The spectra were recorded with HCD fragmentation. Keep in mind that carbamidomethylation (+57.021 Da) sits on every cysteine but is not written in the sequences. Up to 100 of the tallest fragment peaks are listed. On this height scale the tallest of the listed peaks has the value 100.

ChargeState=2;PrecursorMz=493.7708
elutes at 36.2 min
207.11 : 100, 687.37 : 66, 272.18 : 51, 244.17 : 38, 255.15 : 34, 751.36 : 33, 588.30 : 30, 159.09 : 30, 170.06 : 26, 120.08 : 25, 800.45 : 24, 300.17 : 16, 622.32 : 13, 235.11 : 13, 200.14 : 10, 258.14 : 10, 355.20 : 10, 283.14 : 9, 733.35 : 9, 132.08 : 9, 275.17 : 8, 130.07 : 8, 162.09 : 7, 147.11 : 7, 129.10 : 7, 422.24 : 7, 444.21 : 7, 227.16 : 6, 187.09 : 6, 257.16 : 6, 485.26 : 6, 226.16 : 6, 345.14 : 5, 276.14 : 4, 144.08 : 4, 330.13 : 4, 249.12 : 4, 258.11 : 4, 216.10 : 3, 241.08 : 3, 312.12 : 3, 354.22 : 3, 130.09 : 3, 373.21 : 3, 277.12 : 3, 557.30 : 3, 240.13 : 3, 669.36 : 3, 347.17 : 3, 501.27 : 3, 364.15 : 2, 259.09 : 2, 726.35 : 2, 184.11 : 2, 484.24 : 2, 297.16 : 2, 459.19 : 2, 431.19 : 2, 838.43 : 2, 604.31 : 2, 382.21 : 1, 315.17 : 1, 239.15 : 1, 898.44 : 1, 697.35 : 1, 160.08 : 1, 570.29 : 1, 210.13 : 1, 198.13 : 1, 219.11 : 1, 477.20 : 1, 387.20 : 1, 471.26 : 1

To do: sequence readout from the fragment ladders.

The neutral mass of the precursor (m/z 493.7708, 2+) is 985.527 Da.

Reading from the C-terminal end, the y series starts at water plus a proton (19.018):
y1 147.11: +128.09 = K
y2 244.17: +97.06 = P
y3 373.21: +129.04 = E
y4 501.27: +128.06 = Q
y5 588.30: +87.03 = S
y6 687.37: +99.07 = V
y7 800.45: +113.08 = L/I
Whole peptide (MH+) minus the last y ion: 186.08 = W

The peptide that matches is WLVSQEPK, with a calculated mass of 985.523 Da. The mass differences alone cannot distinguish L from I.

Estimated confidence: 99%
Peak labels:
mz,ion
147.11,y_1
244.17,y_2
373.21,y_3
501.27,y_4
588.30,y_5
687.37,y_6
800.45,y_7
300.17,b_2
129.10,y_1-H2O
130.09,y_1-NH3
226.16,y_2-H2O
355.20,y_3-H2O
484.24,y_4-NH3
570.29,y_5-H2O
669.36,y_6-H2O
726.35,b_6-NH3
272.18,a_2
485.26,precursor-NH3(2+)
216.10,SQ internal
258.11,QE internal
297.16,VSQ-H2O internal
315.17,VSQ internal
345.14,SQE internal
444.21,VSQE internal
159.09,immonium W